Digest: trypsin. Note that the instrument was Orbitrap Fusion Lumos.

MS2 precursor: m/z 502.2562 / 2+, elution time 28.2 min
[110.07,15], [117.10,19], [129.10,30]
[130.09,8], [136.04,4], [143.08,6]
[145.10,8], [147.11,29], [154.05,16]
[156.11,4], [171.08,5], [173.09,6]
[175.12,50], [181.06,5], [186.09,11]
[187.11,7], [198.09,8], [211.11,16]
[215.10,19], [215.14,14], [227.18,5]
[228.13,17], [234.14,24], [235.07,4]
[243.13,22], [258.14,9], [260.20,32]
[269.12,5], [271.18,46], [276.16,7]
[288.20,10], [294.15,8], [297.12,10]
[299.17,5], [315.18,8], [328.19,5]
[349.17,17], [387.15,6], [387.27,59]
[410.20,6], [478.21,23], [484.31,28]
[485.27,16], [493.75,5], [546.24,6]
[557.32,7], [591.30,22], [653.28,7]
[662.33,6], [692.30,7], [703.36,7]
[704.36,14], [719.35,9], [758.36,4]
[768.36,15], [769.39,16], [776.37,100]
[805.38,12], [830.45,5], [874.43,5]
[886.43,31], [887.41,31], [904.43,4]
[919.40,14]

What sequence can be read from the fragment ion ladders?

The uncharged mass of the precursor at m/z 502.2562 (2+) is 1002.498 Da.

y series read C-terminus first; origin at water plus a proton (19.018):
y1 147.11: +128.09 = K
y2 234.14: +87.03 = S
y3 349.17: +115.03 = D
y4 478.21: +129.04 = E
y5 591.30: +113.09 = L/I
y6 662.33: +71.03 = A
y7 719.35: +57.02 = G
y8 776.37: +57.02 = G
y9 904.43: +128.06 = Q
Going from the last y ion to the whole peptide (MH+): 99.08 = V

VQGGALEDSK, calculated mass 1002.498 Da, is the peptide that was matched. The masses do not tell L from I, so that choice is not read from the ladders.

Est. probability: 99%
Annotation: 147.11 = y1 | 234.14 = y2 | 349.17 = y3 | 478.21 = y4 | 591.30 = y5 | 662.33 = y6 | 719.35 = y7 | 776.37 = y8 | 904.43 = y9 | 228.13 = b2 | 129.10 = y1-H2O | 130.09 = y1-NH3 | 758.36 = y8-H2O | 886.43 = y9-H2O | 887.41 = y9-NH3 | 211.11 = b2-NH3 | 493.75 = parent-NH3^2 | 186.09 = internal-GGA | 299.17 = internal-GGAL